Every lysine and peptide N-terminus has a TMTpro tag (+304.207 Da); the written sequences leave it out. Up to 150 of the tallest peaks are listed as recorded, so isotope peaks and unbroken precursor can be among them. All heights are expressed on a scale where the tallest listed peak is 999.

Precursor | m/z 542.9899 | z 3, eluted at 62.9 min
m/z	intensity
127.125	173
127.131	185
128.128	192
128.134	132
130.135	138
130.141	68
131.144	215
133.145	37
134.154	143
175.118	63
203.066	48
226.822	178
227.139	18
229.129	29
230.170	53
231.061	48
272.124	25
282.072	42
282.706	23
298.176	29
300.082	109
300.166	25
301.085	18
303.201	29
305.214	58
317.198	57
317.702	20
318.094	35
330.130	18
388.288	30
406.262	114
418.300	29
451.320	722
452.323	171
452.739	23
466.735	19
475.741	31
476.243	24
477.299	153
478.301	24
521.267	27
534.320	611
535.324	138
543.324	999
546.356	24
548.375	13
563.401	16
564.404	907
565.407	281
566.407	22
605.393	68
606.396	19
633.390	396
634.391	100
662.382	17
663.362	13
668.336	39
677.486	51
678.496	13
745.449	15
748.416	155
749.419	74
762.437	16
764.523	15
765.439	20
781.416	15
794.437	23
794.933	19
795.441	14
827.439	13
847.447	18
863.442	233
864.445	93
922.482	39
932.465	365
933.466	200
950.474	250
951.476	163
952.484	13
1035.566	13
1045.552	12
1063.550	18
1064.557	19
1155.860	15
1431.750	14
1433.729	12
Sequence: TAGVDDSILK
Posterior probability: 99%
PTMs: only the fixed ones
Molecular formula: C59[13C]14H125N13[15N]4O23
Theoretical neutral mass: 1625.9485 Da
Intensity explained: 78%
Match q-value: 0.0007
Order taken from the database: none
What each peak is:
564.404 y_2
451.320 y_1
534.320 b_3
633.390 b_4
932.465 b_7-H2O
565.407 y_2 isotope
950.474 b_7
863.442 b_6
131.144 reporter
933.466 b_7-H2O isotope
128.128 reporter
127.131 reporter
127.125 reporter
452.323 y_1 isotope
951.476 b_7 isotope
748.416 b_5
477.299 b_2
134.154 reporter
130.135 reporter
535.324 b_3 isotope
128.134 reporter
406.262 b_1
300.082 int(DDS-H2O)
634.391 b_4 isotope
864.445 b_6 isotope
749.419 b_5 isotope
605.393 a_4
130.141 reporter
305.214 tag ion
677.486 y_3
203.066 int(DS)
231.061 int(DD)
922.482 a_7
133.145 reporter
318.094 int(DDS)
272.124 int(GVD)
478.301 b_2 isotope
282.706 y_2++
566.407 y_2 2nd isotope
1064.557 b_8 isotope
606.396 a_4 isotope
330.130 int(VDD)
301.085 int(DDS-H2O) isotope
1063.550 b_8
764.523 y_4
952.484 b_7 2nd isotope
1035.566 a_8
1045.552 b_8-H2O

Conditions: Digested with trypsin. Instrument = Orbitrap Fusion Lumos.